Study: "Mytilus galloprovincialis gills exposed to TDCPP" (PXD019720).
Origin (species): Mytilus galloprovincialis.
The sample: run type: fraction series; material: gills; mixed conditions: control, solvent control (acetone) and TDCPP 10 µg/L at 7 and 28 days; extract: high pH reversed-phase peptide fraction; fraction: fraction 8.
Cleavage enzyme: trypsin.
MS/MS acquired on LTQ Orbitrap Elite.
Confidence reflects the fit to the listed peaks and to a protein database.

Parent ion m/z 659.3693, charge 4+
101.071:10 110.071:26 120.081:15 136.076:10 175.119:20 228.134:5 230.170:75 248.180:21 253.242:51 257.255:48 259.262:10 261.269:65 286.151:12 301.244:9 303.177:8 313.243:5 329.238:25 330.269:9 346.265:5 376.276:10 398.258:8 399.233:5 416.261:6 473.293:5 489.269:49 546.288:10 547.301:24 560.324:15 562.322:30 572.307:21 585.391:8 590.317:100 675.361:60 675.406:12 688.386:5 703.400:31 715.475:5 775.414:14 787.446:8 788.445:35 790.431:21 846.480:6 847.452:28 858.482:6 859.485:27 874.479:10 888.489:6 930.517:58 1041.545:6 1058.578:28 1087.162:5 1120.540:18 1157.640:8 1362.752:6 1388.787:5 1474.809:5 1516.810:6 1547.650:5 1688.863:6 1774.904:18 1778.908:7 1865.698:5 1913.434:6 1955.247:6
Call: [TMT6plex]-VC[Carbamidomethyl]TISGASDK[TMT6plex]VQAAIQMIQR (prob. 0.99)
Modified residues: a TMT 6/10/11-plex tag on the N-terminus, carbamidomethylation on C2 and a TMT 6/10/11-plex tag on K10; Elemental formula: C106[13C]8H198N30[15N]2O34S2; Bonds covered: 17 of 19; From protein: Far upstream element-binding protein (MGAL_10B027877, A0A8B6FWW3); Protein positions: 347-366; Neutral mass: 2633.448 Da
Peak annotations: imm. Q at 101.071 | y1 at 175.119 | VQ internal at 228.134 | cleaved tag at 230.170 | y2-NH3 at 286.151 | a1 at 301.244 | y2 at 303.177 | b1 at 329.238 | y3-NH3 at 399.233 | y3 at 416.261 | DK[TMT6plex] internal at 473.293 | b2 at 489.269 | y4 at 547.301 | SDK[TMT6plex] internal at 560.324 | a3 at 562.322 | b3-H2O at 572.307 | K[TMT6plex]VQ internal at 585.391 | b3 at 590.317 | y5 at 675.361 | a4 at 675.406 | b4 at 703.400 | y6 at 788.445 | b5 at 790.431 | b6 at 847.452 | y7 at 859.485 | b13++ at 888.489 | y8 at 930.517 | y9-NH3 at 1041.545 | y9 at 1058.578 | b9 at 1120.540 | y10 at 1157.640